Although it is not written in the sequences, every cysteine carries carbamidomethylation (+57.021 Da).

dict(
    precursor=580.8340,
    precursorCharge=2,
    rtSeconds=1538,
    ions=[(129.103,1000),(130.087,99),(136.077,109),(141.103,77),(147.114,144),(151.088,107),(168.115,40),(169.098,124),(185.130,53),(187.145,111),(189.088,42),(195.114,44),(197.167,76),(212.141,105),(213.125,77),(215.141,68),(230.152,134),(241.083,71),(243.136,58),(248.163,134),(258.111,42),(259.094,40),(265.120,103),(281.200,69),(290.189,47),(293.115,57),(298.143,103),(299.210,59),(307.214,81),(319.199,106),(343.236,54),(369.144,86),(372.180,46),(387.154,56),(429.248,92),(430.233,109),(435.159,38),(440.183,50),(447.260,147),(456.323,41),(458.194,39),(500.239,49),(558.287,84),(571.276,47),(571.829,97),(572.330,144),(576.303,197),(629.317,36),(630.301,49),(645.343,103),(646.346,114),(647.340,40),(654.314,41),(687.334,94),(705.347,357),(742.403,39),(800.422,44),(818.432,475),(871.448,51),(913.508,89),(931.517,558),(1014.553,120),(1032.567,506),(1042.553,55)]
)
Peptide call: KTIIEEQATK
Certainty: 0.99
Modifications: none
Monoisotopic mass: 1159.6449 Da
Bonds covered: 9 of 9
Protein match: Nuclear receptor-binding factor 2 (NRBF2, Q96F24)
Location: 165-174
Protein's organism: Homo sapiens
Measured neutral mass: 1159.653 Da
Residues the ladder does not order: none
Peak assignments: 147.114 is y1+ | 248.163 is y2+ | 319.199 is y3+ | 447.260 is y4+ | 576.303 is y5+ | 705.347 is y6+ | 818.432 is y7+ | 931.517 is y8+ | 1032.567 is y9+ | 230.152 is b2+ | 343.236 is b3+ | 456.323 is b4+ | 913.508 is b8+ | 1014.553 is b9+ | 129.103 is y1-H2O+ | 130.087 is y1-NH3+ | 429.248 is y4-H2O+ | 430.233 is y4-NH3+ | 558.287 is y5-H2O+ | 687.334 is y6-H2O+ | 800.422 is y7-H2O+ | 212.141 is b2-H2O+ | 213.125 is b2-NH3+ | 571.829 is parent-H2O++ | 187.145 is internal-TI-CO | 215.141 is internal-TI | 241.083 is internal-EE-H2O | 243.136 is internal-IE | 258.111 is internal-EQ | 259.094 is internal-EE | 369.144 is internal-EEQ-H2O | 372.180 is internal-IEE | 387.154 is internal-EEQ | 458.194 is internal-EEQA | 500.239 is internal-IEEQ

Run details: Species: Homo sapiens. For these spectra the fragmentation method was HCD.